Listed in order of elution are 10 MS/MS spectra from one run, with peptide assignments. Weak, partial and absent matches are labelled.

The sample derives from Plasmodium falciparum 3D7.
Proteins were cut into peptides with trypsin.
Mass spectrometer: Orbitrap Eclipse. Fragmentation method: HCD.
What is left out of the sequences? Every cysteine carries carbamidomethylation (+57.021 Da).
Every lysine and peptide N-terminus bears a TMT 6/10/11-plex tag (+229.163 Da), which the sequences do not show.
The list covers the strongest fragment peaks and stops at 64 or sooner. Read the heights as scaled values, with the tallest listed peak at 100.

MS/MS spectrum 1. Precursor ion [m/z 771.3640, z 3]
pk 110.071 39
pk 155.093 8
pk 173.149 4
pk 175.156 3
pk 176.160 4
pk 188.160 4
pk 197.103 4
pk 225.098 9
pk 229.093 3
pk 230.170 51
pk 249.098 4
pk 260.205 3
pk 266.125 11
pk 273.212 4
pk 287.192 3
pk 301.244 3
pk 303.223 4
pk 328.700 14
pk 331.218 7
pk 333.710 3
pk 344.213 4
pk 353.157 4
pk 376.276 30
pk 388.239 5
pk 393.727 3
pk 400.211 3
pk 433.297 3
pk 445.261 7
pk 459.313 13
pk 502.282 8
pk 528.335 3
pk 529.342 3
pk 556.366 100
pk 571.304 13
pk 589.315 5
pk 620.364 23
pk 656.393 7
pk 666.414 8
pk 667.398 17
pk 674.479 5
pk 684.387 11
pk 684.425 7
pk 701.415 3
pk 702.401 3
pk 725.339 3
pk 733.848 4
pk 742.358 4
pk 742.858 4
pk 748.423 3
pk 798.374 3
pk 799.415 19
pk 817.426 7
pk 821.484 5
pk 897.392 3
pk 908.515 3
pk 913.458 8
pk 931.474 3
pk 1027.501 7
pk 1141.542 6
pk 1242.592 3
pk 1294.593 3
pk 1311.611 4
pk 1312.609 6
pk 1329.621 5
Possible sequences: {"TGGGS[Phospho]LDNNNTSHQPM[Oxidation]K": "55%", "TGGGSLDNNNT[Phospho]SHQPM[Oxidation]K": "25%", "TGGGSLDNNNTS[Phospho]HQPM[Oxidation]K": "15%"}
Identified fragments under the best match: 110.071 is H immonium, 230.170 is whole tag, 303.223 is a1, 331.218 is b1, 353.157 is int(SHQ), 376.276 is y1, 388.239 is b2, 445.261 is b3, 459.313 is y2-CH4SO, 502.282 is b4, 556.366 is y3-CH4SO, 571.304 is b5-H3PO4, 620.364 is y3, 684.387 is b6-H3PO4, 684.425 is y4-CH4SO, 733.848 is b13-H3PO4++, 748.423 is y4, 799.415 is b7-H3PO4, 821.484 is y5-CH4SO, 897.392 is b7, 908.515 is y6-CH4SO, 913.458 is b8-H3PO4, 1027.501 is b9-H3PO4, 1141.542 is b10-H3PO4, 1242.592 is b11-H3PO4, 1329.621 is b12-H3PO4

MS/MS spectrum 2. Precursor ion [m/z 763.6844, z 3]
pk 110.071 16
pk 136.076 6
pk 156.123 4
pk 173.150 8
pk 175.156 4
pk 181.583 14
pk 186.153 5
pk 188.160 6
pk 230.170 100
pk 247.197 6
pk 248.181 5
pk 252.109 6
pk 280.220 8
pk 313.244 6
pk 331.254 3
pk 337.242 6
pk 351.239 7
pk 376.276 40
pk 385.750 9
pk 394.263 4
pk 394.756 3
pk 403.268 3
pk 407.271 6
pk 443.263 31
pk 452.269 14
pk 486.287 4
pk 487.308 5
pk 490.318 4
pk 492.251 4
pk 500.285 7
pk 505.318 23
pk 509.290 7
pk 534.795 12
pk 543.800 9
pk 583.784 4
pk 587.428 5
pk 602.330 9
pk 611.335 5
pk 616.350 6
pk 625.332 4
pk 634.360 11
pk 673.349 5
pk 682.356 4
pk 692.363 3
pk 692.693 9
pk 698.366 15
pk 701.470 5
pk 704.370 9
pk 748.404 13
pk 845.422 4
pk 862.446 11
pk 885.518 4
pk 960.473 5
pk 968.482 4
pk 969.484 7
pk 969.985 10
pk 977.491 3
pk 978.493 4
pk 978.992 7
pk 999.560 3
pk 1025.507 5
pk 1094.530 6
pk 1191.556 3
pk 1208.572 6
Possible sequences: {"KNS[Phospho]DNS[Phospho]YNNEEK": "99%"}
Bonds covered: 9 of 11
Identified fragments: 136.076 is Y immonium, 230.170 is whole tag, 351.239 is b2++, 376.276 is y1, 385.750 is b3-H3PO4++, 443.263 is b4-H3PO4++, 487.308 is y2-H2O, 492.251 is b4++, 500.285 is b5-H3PO4++, 505.318 is y2, 583.784 is b6-H3PO4++, 587.428 is b1, 616.350 is y3-H2O, 634.360 is y3, 701.470 is b2, 748.404 is y4, 845.422 is y5-NH3, 862.446 is y5, 885.518 is b4-H3PO4, 999.560 is b5-H3PO4, 1025.507 is y6, 1094.530 is y7-H3PO4, 1208.572 is y8-H3PO4

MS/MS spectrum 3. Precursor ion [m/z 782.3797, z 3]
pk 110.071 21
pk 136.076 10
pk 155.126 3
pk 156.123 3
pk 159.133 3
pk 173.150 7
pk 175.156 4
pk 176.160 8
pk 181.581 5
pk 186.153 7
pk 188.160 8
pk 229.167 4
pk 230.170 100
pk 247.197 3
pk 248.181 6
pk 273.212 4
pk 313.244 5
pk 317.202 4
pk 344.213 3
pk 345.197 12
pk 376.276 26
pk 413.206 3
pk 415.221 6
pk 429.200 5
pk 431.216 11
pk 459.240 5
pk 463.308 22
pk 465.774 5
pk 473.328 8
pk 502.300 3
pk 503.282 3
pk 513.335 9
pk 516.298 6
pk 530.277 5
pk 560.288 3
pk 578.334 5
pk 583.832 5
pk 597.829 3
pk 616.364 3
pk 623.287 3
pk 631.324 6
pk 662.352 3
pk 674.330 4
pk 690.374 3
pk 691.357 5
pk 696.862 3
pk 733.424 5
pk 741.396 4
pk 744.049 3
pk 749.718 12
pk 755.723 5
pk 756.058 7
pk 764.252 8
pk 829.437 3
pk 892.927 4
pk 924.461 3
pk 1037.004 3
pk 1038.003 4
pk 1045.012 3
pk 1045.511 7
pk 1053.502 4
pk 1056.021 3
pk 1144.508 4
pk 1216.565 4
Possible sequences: {"DNTNKYES[Phospho]NYDSK": "99%"}
Bonds covered: 11 of 12
Identified fragments: 136.076 is Y immonium, 230.170 is whole tag, 317.202 is a1, 345.197 is b1, 376.276 is y1, 459.240 is b2, 463.308 is y2, 516.298 is b5++, 560.288 is b3, 578.334 is y3, 597.829 is b6++, 662.352 is b7++, 674.330 is b4, 696.862 is b8-H3PO4++, 741.396 is y4, 749.718 is prec-H3PO4+++, 892.927 is b11-H3PO4++, 924.461 is y6-H3PO4, 1053.502 is y7-H3PO4, 1216.565 is y8-H3PO4

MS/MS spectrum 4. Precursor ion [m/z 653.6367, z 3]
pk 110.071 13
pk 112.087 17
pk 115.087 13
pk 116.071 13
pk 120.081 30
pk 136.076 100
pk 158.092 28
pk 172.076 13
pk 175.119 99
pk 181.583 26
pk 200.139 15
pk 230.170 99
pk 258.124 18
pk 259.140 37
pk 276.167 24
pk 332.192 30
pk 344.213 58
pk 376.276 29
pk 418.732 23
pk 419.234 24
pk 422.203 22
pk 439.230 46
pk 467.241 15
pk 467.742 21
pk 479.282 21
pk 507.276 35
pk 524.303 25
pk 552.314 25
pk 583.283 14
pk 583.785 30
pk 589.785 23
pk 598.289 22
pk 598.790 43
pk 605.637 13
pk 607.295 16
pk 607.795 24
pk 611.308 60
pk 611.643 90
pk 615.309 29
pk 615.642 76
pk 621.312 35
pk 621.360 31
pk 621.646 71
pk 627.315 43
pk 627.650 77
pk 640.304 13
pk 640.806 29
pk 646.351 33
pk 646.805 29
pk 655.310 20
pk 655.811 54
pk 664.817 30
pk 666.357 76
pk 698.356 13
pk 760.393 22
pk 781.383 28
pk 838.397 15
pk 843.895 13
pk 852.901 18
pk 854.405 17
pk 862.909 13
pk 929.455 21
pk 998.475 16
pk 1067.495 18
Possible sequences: {"NYRNSS[Phospho]FDNIYTR": "75%", "NYRNS[Phospho]SFDNIYTR": "25%"}
Identified fragments under the best match: 112.087 is R-NH3 immonium, 120.081 is F immonium, 136.076 is Y immonium, 158.092 is y1-NH3, 175.119 is y1, 230.170 is whole tag, 259.140 is y2-NH3, 276.167 is y2, 332.192 is b3++, 344.213 is b1, 422.203 is y3-NH3, 439.230 is y3, 467.241 is b6-H3PO4++, 479.282 is a2, 507.276 is b2, 552.314 is y4, 598.289 is b8-H3PO4++, 646.351 is b3-NH3, 655.310 is b9-H3PO4++, 666.357 is y5, 760.393 is b4-NH3, 781.383 is y6

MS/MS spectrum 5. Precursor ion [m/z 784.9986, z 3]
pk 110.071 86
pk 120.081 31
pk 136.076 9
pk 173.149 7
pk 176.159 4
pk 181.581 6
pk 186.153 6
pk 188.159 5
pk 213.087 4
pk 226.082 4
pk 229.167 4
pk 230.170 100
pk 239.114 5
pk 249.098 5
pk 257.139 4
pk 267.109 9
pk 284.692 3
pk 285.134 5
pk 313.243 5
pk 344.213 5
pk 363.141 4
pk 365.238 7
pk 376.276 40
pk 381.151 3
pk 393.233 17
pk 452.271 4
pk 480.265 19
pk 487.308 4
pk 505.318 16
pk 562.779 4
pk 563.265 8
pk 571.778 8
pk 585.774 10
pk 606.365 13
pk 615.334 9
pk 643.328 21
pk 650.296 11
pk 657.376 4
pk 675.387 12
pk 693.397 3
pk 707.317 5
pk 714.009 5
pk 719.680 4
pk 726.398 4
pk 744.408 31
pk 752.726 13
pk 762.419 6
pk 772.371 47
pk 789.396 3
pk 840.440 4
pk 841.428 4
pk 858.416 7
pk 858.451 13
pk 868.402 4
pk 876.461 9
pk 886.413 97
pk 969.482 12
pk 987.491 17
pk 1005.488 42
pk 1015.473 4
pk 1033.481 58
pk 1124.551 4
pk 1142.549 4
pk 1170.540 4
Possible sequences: {"YSYENFHENS[Phospho]S[Phospho]TEK": "98%"}
Bonds covered: 12 of 13
Identified fragments: 110.071 is H immonium, 120.081 is F immonium, 136.076 is Y immonium, 230.170 is whole tag, 239.114 is int(HE-CO), 249.098 is int(HE-H2O), 257.139 is int(FH-CO), 267.109 is int(HE), 285.134 is int(FH), 363.141 is int(HEN-H2O), 365.238 is a1, 376.276 is y1, 381.151 is int(HEN), 393.233 is b1, 452.271 is a2, 480.265 is b2, 487.308 is y2-H2O, 505.318 is y2, 585.774 is b7++, 606.365 is y3, 615.334 is a3, 643.328 is b3, 650.296 is b8++, 675.387 is y4-H3PO4, 707.317 is b9++, 772.371 is b4, 858.416 is a5, 868.402 is b5-H2O, 886.413 is b5, 1005.488 is a6, 1015.473 is b6-H2O, 1033.481 is b6, 1142.549 is a7, 1170.540 is b7

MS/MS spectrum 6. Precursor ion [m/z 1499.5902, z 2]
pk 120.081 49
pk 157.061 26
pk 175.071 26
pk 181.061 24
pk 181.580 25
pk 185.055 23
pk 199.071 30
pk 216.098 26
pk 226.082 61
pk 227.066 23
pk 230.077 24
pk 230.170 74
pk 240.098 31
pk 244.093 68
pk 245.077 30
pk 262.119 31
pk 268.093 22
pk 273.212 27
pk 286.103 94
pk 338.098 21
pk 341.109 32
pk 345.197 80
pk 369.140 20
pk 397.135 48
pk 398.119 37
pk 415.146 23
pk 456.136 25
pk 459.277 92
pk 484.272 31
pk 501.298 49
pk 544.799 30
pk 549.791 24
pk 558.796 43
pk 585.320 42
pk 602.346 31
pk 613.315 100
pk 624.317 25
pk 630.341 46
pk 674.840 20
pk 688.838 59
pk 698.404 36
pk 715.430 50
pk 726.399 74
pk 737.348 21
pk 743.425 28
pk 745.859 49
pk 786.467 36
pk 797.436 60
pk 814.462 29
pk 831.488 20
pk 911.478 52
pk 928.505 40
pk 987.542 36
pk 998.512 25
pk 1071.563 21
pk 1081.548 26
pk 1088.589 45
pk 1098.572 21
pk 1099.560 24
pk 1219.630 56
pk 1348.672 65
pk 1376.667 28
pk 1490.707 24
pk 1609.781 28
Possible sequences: {"DRELANSTMENFNENDDENEES[Phospho]S": "90%"}
Bonds covered: 8 of 22
Identified fragments: 120.081 is F immonium, 175.071 is y2-H3PO4, 230.170 is whole tag, 345.197 is b1, 484.272 is b2-NH3, 501.298 is b2, 602.346 is a3, 613.315 is b3-NH3, 630.341 is b3, 715.430 is a4, 726.399 is b4-NH3, 737.348 is b11-NH3++, 743.425 is b4, 745.859 is b11++, 786.467 is a5, 797.436 is b5-NH3, 814.462 is b5, 911.478 is b6-NH3, 928.505 is b6, 998.512 is b7-NH3, 1098.572 is b8-H2O, 1099.560 is b8-NH3, 1348.672 is a10, 1376.667 is b10, 1490.707 is b11

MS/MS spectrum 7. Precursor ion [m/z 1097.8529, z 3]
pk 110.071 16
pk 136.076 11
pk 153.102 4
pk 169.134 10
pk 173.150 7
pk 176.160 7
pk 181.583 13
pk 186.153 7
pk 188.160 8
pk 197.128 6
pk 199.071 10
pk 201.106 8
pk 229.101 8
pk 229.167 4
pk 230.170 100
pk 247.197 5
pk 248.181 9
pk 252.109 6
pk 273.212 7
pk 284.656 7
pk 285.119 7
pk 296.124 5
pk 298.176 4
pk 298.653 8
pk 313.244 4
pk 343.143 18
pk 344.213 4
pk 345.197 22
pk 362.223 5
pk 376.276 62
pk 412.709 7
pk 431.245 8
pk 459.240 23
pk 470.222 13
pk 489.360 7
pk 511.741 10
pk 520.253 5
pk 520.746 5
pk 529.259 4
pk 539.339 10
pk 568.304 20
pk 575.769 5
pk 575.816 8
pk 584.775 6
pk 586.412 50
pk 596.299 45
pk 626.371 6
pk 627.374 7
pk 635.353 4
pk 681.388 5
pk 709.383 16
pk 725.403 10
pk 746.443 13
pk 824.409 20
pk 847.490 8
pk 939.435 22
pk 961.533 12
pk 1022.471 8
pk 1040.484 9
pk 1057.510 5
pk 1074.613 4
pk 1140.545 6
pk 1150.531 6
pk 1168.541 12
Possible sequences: {"DNHIDDTQPVTNS[Phospho]EPMNINTCPIK": "60%", "DNHIDDTQPVT[Phospho]NSEPMNINTCPIK": "40%"}
Identified fragments under the best match: 110.071 is H immonium, 169.134 is int(PV-CO), 197.128 is int(PV), 201.106 is int(PM-CO), 229.101 is int(PM), 230.170 is whole tag, 252.109 is int(NH), 298.176 is int(PVT), 298.653 is b3++, 343.143 is int(PMN), 345.197 is b1, 376.276 is y1, 412.709 is b5++, 431.245 is a2, 459.240 is b2, 470.222 is b6++, 489.360 is y2, 511.741 is b7-H2O++, 520.746 is b7++, 568.304 is a3, 575.769 is b8-H2O++, 584.775 is b8++, 586.412 is y3, 596.299 is b3, 681.388 is a4, 709.383 is b4, 746.443 is y4, 824.409 is b5, 847.490 is y5, 939.435 is b6, 961.533 is y6, 1022.471 is b7-H2O, 1040.484 is b7, 1074.613 is y7, 1140.545 is a8, 1150.531 is b8-H2O, 1168.541 is b8

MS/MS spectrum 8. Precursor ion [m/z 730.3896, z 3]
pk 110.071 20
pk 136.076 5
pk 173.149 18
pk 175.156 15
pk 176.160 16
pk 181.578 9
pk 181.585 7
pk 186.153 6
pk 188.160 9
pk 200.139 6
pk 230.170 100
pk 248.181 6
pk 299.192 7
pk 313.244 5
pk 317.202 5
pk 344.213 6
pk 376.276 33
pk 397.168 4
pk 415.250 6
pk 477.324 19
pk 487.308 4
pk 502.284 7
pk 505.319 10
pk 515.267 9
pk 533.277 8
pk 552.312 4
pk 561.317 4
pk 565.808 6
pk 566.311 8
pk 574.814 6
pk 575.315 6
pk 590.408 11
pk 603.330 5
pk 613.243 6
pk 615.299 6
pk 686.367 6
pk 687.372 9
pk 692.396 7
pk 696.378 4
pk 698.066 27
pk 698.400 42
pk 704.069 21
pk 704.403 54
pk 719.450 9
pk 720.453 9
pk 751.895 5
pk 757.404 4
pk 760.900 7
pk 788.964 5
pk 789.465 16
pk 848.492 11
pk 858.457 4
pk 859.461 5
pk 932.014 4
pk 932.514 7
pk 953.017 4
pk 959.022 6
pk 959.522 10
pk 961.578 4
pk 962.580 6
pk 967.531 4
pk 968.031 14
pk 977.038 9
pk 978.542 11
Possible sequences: {"S[Phospho]TDKEEIEELTK": "70%", "ST[Phospho]DKEEIEELTK": "30%"}
Identified fragments under the best match: 230.170 is whole tag, 376.276 is y1, 397.168 is b1, 477.324 is y2, 515.267 is b3-H3PO4, 565.808 is b6-H3PO4++, 566.311 is b6-H3PO4++ iso1, 590.408 is y3, 613.243 is b3, 719.450 is y4, 788.964 is y9++, 848.492 is y5, 858.457 is b11-H3PO4++, 961.578 is y6

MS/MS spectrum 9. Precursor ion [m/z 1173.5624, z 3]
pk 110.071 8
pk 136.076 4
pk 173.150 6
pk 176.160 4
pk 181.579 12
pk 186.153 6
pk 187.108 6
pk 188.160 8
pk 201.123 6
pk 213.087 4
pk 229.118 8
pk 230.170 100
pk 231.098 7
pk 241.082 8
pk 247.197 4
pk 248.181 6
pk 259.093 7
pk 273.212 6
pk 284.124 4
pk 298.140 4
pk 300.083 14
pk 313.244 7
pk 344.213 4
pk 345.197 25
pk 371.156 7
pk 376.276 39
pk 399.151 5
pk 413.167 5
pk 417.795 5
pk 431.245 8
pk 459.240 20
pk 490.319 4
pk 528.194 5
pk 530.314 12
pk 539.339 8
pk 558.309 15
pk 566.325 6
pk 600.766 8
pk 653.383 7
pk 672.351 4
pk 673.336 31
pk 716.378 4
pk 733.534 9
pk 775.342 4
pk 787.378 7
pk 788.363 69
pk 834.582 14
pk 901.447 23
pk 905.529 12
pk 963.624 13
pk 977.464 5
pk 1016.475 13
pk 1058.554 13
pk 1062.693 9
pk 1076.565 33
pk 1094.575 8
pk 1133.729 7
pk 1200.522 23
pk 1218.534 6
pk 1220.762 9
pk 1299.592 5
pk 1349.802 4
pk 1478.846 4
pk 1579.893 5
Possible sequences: {"NNVDDLDS[Phospho]DVEEADVTEESAVETKK": "90%", "NNVDDLDSDVEEADVT[Phospho]EESAVETKK": "5%"}
Bonds covered: 13 of 24
Identified fragments under the best match: 230.170 is whole tag, 344.213 is b1, 376.276 is y1, 417.795 is y3++, 672.351 is b4, 733.534 is y2, 787.378 is b5, 834.582 is y3, 963.624 is y4, 1062.693 is y5, 1133.729 is y6, 1220.762 is y7, 1349.802 is y8, 1478.846 is y9, 1579.893 is y10

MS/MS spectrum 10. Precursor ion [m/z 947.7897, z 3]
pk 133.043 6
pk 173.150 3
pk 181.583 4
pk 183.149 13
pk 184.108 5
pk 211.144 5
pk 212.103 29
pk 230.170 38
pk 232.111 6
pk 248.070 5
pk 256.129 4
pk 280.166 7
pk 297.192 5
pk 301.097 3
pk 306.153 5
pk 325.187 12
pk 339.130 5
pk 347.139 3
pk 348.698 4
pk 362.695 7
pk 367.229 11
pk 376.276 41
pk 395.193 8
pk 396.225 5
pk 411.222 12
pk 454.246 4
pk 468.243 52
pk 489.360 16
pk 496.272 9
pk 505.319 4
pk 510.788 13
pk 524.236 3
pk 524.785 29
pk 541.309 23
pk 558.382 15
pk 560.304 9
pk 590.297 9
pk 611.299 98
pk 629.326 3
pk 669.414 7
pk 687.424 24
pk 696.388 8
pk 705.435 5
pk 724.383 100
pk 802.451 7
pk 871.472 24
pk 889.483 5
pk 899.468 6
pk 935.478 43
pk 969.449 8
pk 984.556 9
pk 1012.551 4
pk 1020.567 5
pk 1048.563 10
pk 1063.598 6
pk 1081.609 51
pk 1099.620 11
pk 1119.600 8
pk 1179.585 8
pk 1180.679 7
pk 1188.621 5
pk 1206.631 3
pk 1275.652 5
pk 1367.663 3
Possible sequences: {"HEDIPNIASCVVPLS[Phospho]DES[Phospho]LK": "80%", "HEDIPNIAS[Phospho]CVVPLSDES[Phospho]LK": "20%"}
Identified fragments under the best match: 133.043 is C(cam) immonium, 183.149 is int(IP-CO), 184.108 is int(PN-CO), 211.144 is int(IP), 212.103 is int(PN), 230.170 is whole tag, 248.070 is int(SC), 306.153 is b3++, 325.187 is int(IPN), 347.139 is int(SCV), 362.695 is b4++, 367.229 is b1, 376.276 is y1, 396.225 is int(PNIA), 411.222 is b5++, 468.243 is b6++, 489.360 is y2, 496.272 is b2, 524.785 is b7++, 558.382 is y3-H3PO4, 560.304 is b8++, 590.297 is y8-H3PO4++, 611.299 is b3, 687.424 is y4-H3PO4, 696.388 is a4, 724.383 is b4, 802.451 is y5-H3PO4, 935.478 is b6, 969.449 is y6-H3PO4, 1020.567 is a7, 1048.563 is b7, 1119.600 is b8, 1179.585 is y8-H3PO4, 1188.621 is b9-H2O, 1206.631 is b9